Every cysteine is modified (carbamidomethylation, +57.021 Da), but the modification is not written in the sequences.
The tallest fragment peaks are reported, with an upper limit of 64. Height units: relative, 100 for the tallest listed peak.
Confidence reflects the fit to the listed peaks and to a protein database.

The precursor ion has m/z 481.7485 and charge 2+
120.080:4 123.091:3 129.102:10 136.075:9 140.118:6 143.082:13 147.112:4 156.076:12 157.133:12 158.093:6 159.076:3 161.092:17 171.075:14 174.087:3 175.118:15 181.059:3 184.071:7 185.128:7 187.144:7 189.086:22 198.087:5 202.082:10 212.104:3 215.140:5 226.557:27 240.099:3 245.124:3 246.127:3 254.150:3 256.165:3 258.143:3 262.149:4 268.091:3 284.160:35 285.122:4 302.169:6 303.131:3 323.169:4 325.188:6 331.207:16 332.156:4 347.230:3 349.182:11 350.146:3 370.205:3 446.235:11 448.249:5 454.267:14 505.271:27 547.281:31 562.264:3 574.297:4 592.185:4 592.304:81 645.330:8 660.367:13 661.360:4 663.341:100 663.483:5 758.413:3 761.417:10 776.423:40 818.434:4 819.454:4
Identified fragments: 175.118 y(1) | 262.149 y(2) | 446.235 y(4) | 547.281 y(5) | 660.367 y(6) | 761.417 y(7) | 202.082 b(2) | 303.131 b(3) | 158.093 y(1)-17 | 245.124 y(2)-17 | 184.071 b(2)-18 | 285.122 b(3)-18 | 174.087 a(2)
Peptide candidates:
1) NSTLTSPSR, probability 0.98
PTMs: none
Bonds covered: 6 of 8
Neutral mass: 961.482 Da
Residues the ladder does not order: N1-S2, S6-P7

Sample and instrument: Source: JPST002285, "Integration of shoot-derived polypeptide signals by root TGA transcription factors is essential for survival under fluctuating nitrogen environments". Sample source (organism): Arabidopsis thaliana. The protein sample was treated with trypsin for digestion. Fragmentation: HCD; instrument: Orbitrap Exploris 480.